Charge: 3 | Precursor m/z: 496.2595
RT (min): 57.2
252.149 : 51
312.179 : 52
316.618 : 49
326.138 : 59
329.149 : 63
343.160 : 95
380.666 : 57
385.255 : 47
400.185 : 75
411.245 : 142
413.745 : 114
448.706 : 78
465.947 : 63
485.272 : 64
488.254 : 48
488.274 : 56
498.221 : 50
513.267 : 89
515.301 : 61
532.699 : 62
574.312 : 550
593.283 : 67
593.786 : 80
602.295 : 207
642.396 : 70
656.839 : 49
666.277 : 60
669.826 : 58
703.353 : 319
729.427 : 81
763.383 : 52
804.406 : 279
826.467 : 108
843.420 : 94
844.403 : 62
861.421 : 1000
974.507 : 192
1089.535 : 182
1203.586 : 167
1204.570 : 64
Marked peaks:
m/z 312.179: y2 +HR
m/z 411.245: y3 +V
m/z 574.312: y4 +Y
m/z 703.353: y5 +E
m/z 804.406: y6 +T
m/z 861.421: y7 +G
m/z 974.507: y8 +L
m/z 1089.535: y9 +D
m/z 1203.586: y10 +N
m/z 602.295: y10^2+
m/z 513.267: b5
m/z 656.839: b12^2+
m/z 843.420: y7-18
m/z 844.403: y7-17
m/z 593.283: y10-18^2+
m/z 593.786: y10-17^2+
m/z 485.272: a5
m/z 329.149: VND internal
m/z 343.160: NDL internal
m/z 400.185: AVND internal
Peptide: IAVNDLGTEYVHR (99%)
PTMs: none
Chemical formula: C65H103N19O21
Theoretical neutral mass: 1485.7576 Da
Backbone bonds with an ion: 10 of 12
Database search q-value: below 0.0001
Protein's organism: Homo sapiens
Neutral mass: 1485.757 Da
Peptide ends: one end was not made by the enzyme

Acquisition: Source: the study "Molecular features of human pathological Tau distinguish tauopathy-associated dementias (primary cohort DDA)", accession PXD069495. The sample comes from Homo sapiens. Experimental condition: material: cerebral cortex; clinical group: chronic traumatic encephalopathy; extract: sarkosyl-insoluble fraction. The protein sample was treated with trypsin for digestion. Tandem mass spectra were obtained on timsTOF Pro.